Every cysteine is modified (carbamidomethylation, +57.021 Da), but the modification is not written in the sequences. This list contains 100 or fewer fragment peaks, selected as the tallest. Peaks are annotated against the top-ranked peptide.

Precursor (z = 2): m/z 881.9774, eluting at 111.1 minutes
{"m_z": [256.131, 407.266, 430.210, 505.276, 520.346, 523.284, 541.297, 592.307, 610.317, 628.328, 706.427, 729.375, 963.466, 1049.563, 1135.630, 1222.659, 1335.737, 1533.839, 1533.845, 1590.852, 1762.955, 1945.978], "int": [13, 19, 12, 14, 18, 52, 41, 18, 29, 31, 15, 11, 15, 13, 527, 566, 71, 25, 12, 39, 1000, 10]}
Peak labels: int GPT (256.13), y3 (407.27), int PFNA (430.21), y4 (520.35), b6-H2O (523.28), b6 (541.30), b7-H2O (610.32), b7 (628.33), y5 (706.43), int PFNAWI (729.38), y9 (1135.63), y10 (1222.66), y11 (1335.74), y13 (1533.85), y14 (1590.85), prec (1762.96)
Peptide call: TAGPTLSPFNAWIFLK
Match confidence: 98%
PTMs: none
Calculated mass: 1761.9454 Da
Precursor mass error: -2.9 ppm
Observed mass: 1761.940 Da
Stretches of unproven order: T1-A2, P4-T5, P8-A11, F14-K16

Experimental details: Derived from Pseudomonas fluorescens. Pseudomonas fluorescens isolates from an apple packhouse that inhibit Listeria on solid media were profiled by whole-cell lysate proteomics to compare secretion system proteins, especially the type VI secretion system, among strains. Four strains were analysed. Cultures grown 24 h in BHI broth, pelleted; whole-cell lysates urea-denatured, cysteines alkylated with iodoacetamide, trypsin digested; nanoLC-MS/MS on TripleTOF 6600 with information-dependent acquisition, ProteinPilot search against UniProt P. fluorescens. Enzymatic digestion was performed using trypsin. These spectra were measured on TripleTOF 6600.